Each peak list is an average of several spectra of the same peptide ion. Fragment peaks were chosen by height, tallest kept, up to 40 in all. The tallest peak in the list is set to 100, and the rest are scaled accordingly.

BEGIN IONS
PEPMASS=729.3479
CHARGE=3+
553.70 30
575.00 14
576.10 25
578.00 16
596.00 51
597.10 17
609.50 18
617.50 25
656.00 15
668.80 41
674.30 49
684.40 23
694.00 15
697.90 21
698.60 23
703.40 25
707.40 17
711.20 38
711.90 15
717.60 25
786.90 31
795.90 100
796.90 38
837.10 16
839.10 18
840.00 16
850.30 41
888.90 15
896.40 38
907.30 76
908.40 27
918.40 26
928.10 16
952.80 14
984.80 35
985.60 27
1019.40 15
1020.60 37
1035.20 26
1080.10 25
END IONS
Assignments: 553.70 y11^2+, 575.00 y5, 576.10 b10^2+, 578.00 b5-H2O, 596.00 b5, 597.10 b5 isotope, 617.50 y12^2+, 668.80 b12^2+, 674.30 y13^2+, 711.20 b6, 795.90 y15^2+, 839.10 b7, 850.30 y8, 907.30 y9, 908.40 y9 isotope, 928.10 b17^2+, 984.80 b18^2+, 1020.60 b19^2+, 1035.20 y10, 1080.10 b9
Peptide call: MDSYVDQLQAQGGSMIMLAK [0.90]
Modified residues: none; Elemental formula: C92H152N24O31S3; Calculated monoisotopic mass: 2185.0217 Da; Protein: Fumarate hydratase class I, aerobic (fumA, P0AC33); Location: 444-463; Organism: Escherichia coli

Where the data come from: Sample species: Escherichia coli. Note that fragmentation was by CID. Low-resolution MS/MS; allow 0.5 m/z on fragment masses.